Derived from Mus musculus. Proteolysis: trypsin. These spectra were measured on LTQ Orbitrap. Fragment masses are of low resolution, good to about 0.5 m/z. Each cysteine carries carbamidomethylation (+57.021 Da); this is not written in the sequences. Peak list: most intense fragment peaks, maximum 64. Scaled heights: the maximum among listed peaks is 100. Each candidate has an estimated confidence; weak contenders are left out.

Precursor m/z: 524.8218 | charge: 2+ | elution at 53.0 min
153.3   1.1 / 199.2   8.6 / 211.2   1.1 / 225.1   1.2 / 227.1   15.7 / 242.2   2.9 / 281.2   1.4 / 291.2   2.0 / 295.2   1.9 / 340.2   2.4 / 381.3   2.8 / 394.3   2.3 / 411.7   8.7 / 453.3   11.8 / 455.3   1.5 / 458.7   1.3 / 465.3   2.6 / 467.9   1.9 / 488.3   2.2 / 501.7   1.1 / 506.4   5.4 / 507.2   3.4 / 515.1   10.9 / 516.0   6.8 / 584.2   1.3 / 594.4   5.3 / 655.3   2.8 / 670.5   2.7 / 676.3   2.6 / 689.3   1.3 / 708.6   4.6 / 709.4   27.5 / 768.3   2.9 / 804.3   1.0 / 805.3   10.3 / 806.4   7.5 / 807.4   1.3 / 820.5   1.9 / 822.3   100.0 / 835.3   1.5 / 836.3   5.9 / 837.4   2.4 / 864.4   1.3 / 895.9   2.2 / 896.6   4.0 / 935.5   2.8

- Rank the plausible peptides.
  1. LLIDEAIQK(+6), 0.99

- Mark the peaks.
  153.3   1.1 [?] / 199.2   8.6 [a2] / 211.2   1.1 [?] / 225.1   1.2 [?] / 227.1   15.7 [b2] / 242.2   2.9 [?] / 281.2   1.4 [?] / 291.2   2.0 [?] / 295.2   1.9 [?] / 340.2   2.4 [b3] / 381.3   2.8 [?] / 394.3   2.3 [y3] / 411.7   8.7 [y7 2+] / 453.3   11.8 [?] / 455.3   1.5 [?] / 458.7   1.3 [?] / 465.3   2.6 [y4] / 467.9   1.9 [?] / 488.3   2.2 [?] / 501.7   1.1 [?] / 506.4   5.4 [?] / 507.2   3.4 [?] / 515.1   10.9 [?] / 516.0   6.8 [?] / 584.2   1.3 [?] / 594.4   5.3 [y5] / 655.3   2.8 [b6] / 670.5   2.7 [?] / 676.3   2.6 [?] / 689.3   1.3 [?] / 708.6   4.6 [?] / 709.4   27.5 [y6] / 768.3   2.9 [b7] / 804.3   1.0 [?] / 805.3   10.3 [y7-NH3] / 806.4   7.5 [?] / 807.4   1.3 [?] / 820.5   1.9 [?] / 822.3   100.0 [y7] / 835.3   1.5 [?] / 836.3   5.9 [?] / 837.4   2.4 [?] / 864.4   1.3 [?] / 895.9   2.2 [?] / 896.6   4.0 [b8] / 935.5   2.8 [y8]

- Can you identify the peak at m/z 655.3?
  m/z 655.3 is b6: the first 6 residues (LLIDEA), charge 1+.

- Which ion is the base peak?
  m/z 822.3 is labelled y7, which refers to the last 7 residues (IDEAIQK), charge 1+.